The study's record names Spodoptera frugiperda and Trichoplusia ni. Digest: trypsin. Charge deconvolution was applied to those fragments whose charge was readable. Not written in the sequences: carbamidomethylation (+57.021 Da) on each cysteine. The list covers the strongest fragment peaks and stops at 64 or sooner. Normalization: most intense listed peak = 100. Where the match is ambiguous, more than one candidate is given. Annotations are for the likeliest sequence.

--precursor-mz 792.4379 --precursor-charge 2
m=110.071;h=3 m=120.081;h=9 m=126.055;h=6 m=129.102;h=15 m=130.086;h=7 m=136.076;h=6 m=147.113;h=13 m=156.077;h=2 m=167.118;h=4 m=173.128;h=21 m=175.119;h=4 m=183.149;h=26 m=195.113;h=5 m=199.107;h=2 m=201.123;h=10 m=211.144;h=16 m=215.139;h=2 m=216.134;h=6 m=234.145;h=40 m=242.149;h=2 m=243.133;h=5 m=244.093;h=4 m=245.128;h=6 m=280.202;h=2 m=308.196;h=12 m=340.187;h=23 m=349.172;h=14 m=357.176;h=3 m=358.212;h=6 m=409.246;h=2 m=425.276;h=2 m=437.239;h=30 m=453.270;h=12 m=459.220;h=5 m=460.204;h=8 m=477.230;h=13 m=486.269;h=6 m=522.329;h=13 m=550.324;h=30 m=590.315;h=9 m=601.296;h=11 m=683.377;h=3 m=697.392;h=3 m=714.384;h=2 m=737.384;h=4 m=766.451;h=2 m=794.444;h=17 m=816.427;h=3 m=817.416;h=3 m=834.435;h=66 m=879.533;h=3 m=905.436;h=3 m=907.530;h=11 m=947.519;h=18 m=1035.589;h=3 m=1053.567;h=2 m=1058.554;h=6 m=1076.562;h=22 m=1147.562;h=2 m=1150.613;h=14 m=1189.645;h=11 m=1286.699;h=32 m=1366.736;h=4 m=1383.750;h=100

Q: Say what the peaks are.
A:
* 147.113 = y1
* 234.145 = y2
* 349.172 = y3
* 477.230 = y4
* 590.315 = y5
* 737.384 = y6
* 834.435 = y7
* 947.519 = y8
* 1076.562 = y9
* 1189.645 = y10
* 1286.699 = y11
* 1383.750 = y12
* 201.123 = b2
* 129.102 = y1-H2O
* 130.086 = y1-NH3
* 216.134 = y2-H2O
* 459.220 = y4-H2O
* 460.204 = y4-NH3
* 816.427 = y7-H2O
* 817.416 = y7-NH3
* 1058.554 = y9-H2O
* 1366.736 = y12-NH3
* 683.377 = y12-H2O^2+
* 173.128 = a2
* 167.118 = int(PP-CO)
* 183.149 = int(LP-CO)
* 195.113 = int(PP)
* 211.144 = int(LP)
* 215.139 = int(IE-CO)
* 242.149 = int(IQ)
* 243.133 = int(IE)
* 244.093 = int(QD)
* 245.128 = int(PF)
* 308.196 = int(LPP)
* 340.187 = int(PIE)
* 357.176 = int(IQD)
* 358.212 = int(LPF)
* 437.239 = int(PPIE)
* 453.270 = int(PIEL)
* 486.269 = int(PFIQ)
* 550.324 = int(PPIEL)
* 601.296 = int(PFIQD)
* 697.392 = int(PIELPF)
* 120.081 = Imm-F

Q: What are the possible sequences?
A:
1. SLPPIELPFIQDSK | 0.99